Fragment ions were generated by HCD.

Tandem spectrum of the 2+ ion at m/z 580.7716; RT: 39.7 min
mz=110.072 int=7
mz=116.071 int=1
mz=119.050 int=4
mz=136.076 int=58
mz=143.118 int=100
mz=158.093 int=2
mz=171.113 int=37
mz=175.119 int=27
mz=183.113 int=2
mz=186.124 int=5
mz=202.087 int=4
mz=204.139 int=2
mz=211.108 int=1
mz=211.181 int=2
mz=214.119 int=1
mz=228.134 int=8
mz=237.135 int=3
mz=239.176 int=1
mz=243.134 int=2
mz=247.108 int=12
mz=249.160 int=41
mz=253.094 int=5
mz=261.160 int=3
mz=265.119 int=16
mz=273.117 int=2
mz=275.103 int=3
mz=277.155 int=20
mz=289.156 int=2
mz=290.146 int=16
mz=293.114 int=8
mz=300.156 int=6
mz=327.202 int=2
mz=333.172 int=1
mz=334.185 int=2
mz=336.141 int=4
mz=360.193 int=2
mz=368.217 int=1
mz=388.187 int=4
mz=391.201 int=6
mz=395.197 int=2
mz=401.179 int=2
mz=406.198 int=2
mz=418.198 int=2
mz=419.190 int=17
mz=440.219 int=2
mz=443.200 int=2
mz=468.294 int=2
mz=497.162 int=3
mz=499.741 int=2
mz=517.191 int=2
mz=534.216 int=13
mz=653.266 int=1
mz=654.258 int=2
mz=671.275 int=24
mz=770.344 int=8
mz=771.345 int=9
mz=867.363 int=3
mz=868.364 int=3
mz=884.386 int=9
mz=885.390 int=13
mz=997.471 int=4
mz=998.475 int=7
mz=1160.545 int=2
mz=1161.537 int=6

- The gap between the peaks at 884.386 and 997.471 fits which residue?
  A difference of 113.085 is observed; it matches leucine or isoleucine (L/I), residue mass 113.084.

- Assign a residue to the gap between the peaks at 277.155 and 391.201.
  The observed gap, 114.046, agrees with the residue mass of asparagine (N), 114.043.

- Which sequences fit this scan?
  YLNVHDEDR
Confidence in the match: 99%

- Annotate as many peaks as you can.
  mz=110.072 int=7 [imm. H]
mz=116.071 int=1 [?]
mz=119.050 int=4 [?]
mz=136.076 int=58 [imm. Y]
mz=143.118 int=100 [?]
mz=158.093 int=2 [y1-NH3+]
mz=171.113 int=37 [?]
mz=175.119 int=27 [y1+]
mz=183.113 int=2 [?]
mz=186.124 int=5 [internal-NV-CO]
mz=202.087 int=4 [?]
mz=204.139 int=2 [?]
mz=211.108 int=1 [?]
mz=211.181 int=2 [?]
mz=214.119 int=1 [internal-NV]
mz=228.134 int=8 [internal-LN]
mz=237.135 int=3 [internal-VH]
mz=239.176 int=1 [?]
mz=243.134 int=2 [?]
mz=247.108 int=12 [?]
mz=249.160 int=41 [a2+]
mz=253.094 int=5 [internal-HD]
mz=261.160 int=3 [?]
mz=265.119 int=16 [?]
mz=273.117 int=2 [y2-NH3+]
mz=275.103 int=3 [?]
mz=277.155 int=20 [b2+]
mz=289.156 int=2 [?]
mz=290.146 int=16 [y2+]
mz=293.114 int=8 [?]
mz=300.156 int=6 [?]
mz=327.202 int=2 [internal-LNV]
mz=333.172 int=1 [?]
mz=334.185 int=2 [?]
mz=336.141 int=4 [y5++]
mz=360.193 int=2 [?]
mz=368.217 int=1 [?]
mz=388.187 int=4 [?]
mz=391.201 int=6 [b3+]
mz=395.197 int=2 [?]
mz=401.179 int=2 [y3-H2O+]
mz=406.198 int=2 [?]
mz=418.198 int=2 [?]
mz=419.190 int=17 [y3+]
mz=440.219 int=2 [?]
mz=443.200 int=2 [?]
mz=468.294 int=2 [?]
mz=497.162 int=3 [internal-HDED]
mz=499.741 int=2 [?]
mz=517.191 int=2 [y4-NH3+]
mz=534.216 int=13 [y4+]
mz=653.266 int=1 [y5-H2O+]
mz=654.258 int=2 [?]
mz=671.275 int=24 [y5+]
mz=770.344 int=8 [y6+]
mz=771.345 int=9 [?]
mz=867.363 int=3 [y7-NH3+]
mz=868.364 int=3 [y7-NH3+ isotope]
mz=884.386 int=9 [y7+]
mz=885.390 int=13 [?]
mz=997.471 int=4 [y8+]
mz=998.475 int=7 [?]
mz=1160.545 int=2 [?]
mz=1161.537 int=6 [?]